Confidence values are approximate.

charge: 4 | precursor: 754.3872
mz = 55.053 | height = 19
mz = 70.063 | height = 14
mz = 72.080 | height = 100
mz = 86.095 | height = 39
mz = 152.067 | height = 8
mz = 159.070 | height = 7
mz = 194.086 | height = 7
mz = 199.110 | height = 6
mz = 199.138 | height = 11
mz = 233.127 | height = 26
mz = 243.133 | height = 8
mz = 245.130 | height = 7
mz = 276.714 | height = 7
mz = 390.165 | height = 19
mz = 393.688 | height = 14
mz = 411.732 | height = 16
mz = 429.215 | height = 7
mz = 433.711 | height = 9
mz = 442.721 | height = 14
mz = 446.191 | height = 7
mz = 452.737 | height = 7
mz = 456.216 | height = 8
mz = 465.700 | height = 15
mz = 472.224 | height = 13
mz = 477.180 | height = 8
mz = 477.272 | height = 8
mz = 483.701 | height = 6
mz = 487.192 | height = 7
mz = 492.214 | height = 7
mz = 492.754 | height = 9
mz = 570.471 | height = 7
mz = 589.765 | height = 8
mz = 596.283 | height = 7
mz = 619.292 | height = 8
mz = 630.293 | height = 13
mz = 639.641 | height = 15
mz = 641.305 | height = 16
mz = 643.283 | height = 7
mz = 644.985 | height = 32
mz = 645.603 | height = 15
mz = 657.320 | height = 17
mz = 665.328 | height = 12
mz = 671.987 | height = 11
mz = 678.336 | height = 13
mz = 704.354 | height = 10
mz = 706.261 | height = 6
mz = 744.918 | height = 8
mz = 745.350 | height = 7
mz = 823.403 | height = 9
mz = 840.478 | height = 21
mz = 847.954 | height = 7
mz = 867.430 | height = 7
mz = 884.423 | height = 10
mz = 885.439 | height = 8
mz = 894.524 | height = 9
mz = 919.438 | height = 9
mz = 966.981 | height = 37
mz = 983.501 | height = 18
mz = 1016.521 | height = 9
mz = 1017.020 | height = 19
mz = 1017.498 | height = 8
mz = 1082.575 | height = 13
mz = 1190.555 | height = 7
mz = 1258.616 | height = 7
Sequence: IQTPTDEVVVPYETLAPTSDDPEEIKK
Match confidence: 60%
Precursor neutral mass: 3013.520 Da
Peak annotations:
Imm-V: 72.080
Imm-L/I: 86.095
y17²⁺: 966.981
y17³⁺: 644.985
internal PYE: 390.165
y18²⁺ iso1: 1017.020
b9: 983.501
Imm-P: 70.063
b10: 1082.575
y12²⁺: 665.328
b8: 884.423
y18²⁺: 1016.521
y11: 1258.616

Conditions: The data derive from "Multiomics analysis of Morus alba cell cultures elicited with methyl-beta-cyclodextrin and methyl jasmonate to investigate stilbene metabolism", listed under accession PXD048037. Origin (species): Morus alba. Sample conditions: material: suspension culture cells; extract: total protein, phenol extraction, tryptic digest; treatment: control (unelicited); time: 24 h. Protease: trypsin. Spectra from 6550 iFunnel Q-TOF LC/MS, fragmentation method CID.